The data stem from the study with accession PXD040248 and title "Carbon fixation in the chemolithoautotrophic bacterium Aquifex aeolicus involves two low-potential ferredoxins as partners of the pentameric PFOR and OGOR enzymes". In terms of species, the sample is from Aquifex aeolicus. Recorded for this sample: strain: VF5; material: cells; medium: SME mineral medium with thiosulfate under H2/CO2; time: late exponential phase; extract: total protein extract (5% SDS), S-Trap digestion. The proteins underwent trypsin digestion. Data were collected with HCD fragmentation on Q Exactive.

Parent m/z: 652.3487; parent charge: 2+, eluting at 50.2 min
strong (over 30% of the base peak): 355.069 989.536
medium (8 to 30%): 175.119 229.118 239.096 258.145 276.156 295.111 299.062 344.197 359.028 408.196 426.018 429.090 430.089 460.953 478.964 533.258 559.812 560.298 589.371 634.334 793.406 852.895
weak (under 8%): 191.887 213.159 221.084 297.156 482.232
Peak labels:
m/z 258.145: y2-H2O
m/z 276.156: y2
m/z 297.156: b3-H2O
m/z 344.197: int PVF
m/z 533.258: y4
m/z 793.406: y6
m/z 989.536: y8
Proposed sequence: DAKPVFIQEEK (prob. 90%)
Modified residues: none
Chemical formula: C59H94N14O19
Monoisotopic mass: 1302.6820 Da
Matched intensity: 37%
Bond coverage: 4 of 10
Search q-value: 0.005
Species: Aquifex aeolicus
Neutral mass: 1302.683 Da
Stretches of unproven order: D1-K3, P4-V5, F6-I7, Q8-E9, E10-K11